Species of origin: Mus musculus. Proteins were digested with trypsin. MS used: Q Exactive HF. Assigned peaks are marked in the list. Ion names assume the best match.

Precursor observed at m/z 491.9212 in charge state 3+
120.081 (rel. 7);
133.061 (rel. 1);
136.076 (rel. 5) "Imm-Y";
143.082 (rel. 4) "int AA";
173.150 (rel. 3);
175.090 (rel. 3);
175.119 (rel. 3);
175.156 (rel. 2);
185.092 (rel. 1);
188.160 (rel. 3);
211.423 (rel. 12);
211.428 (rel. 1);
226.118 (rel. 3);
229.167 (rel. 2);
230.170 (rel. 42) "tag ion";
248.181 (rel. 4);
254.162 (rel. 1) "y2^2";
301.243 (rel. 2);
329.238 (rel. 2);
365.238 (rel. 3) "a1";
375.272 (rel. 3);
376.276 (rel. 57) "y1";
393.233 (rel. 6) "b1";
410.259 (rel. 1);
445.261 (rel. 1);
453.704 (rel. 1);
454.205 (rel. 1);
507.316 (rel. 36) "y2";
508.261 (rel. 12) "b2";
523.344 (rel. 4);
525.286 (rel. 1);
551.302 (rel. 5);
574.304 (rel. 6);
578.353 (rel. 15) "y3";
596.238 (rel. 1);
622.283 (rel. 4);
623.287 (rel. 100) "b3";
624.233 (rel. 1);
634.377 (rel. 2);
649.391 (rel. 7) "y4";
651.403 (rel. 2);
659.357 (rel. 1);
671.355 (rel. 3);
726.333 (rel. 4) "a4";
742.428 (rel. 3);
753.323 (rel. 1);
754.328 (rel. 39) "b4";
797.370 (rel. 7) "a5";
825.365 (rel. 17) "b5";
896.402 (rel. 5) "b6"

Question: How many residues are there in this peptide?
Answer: The peptide is 9 residues long.

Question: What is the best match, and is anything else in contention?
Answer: {"(tmt)-YDDMAAAMK(tmt)": "99%"}

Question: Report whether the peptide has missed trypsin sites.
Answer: No.

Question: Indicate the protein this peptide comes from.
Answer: 14-3-3 protein gamma (Ywhag, P61982), residues 20 to 28; number of other genes with the same peptide: 1.

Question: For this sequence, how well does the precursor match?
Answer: By calculation the m/z is 491.9209, which means an error of +0.6 ppm.

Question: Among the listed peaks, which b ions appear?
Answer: b1, b2, b3, b4, b5 and b6.